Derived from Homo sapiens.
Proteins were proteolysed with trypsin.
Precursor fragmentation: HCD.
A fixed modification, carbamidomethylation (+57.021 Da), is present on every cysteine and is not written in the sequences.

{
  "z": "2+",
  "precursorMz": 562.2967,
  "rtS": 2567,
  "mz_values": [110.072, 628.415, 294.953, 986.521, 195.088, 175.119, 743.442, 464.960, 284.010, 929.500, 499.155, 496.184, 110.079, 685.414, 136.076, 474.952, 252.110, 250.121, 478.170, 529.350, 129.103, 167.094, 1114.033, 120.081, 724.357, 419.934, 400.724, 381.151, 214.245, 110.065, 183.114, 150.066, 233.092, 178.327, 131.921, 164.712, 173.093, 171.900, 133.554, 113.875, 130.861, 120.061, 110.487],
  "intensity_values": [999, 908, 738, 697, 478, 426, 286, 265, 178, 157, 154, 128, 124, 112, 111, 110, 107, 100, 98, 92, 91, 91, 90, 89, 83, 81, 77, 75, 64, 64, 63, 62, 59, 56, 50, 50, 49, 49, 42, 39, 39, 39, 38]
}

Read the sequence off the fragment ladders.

Precursor m/z 562.2967 at 2+ works out to 1122.579 Da neutral mass.

Reading the y ions from the C-terminus, with water plus a proton (19.018) as the start:
y1 175.119: +156.101 = R
y? 529.350: +354.231 = an unresolved gap
y? 628.415: +99.065 = V
y? 743.442: +115.027 = a gap consistent with D
y? 929.500: +186.058 = possibly A + D, or E + G (order not shown)
y? 986.521: +57.021 = G
Remaining mass between the last y ion and MH+: 137.07 = H

The b ladder begins at 1.007 (a proton) and is read from the N-terminus:
b2 195.088: +194.081 = possibly G + H (order not shown)
b3 252.110: +57.022 = G
b4 381.151: +129.041 = E
b5 496.184: +115.033 = a gap consistent with D

That gives HGGE(115.033 Da)V(354.231 Da)R; these steps do not settle the rest.

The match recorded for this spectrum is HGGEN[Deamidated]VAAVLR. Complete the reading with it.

- N[Deamidated]: calculated 115.027, observed 115.033
- AAVL: calculated 354.227, observed 354.231
Peptide mass: 1122.578 Da (calculated).

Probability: 0.99
Labelled peaks: 110.072 (H immonium); 167.094 (a2); 175.119 (y1); 195.088 (b2); 252.110 (b3); 381.151 (b4); 478.170 (b5-H2O); 496.184 (b5); 529.350 (y5); 628.415 (y6); 743.442 (y7); 929.500 (y9); 986.521 (y10)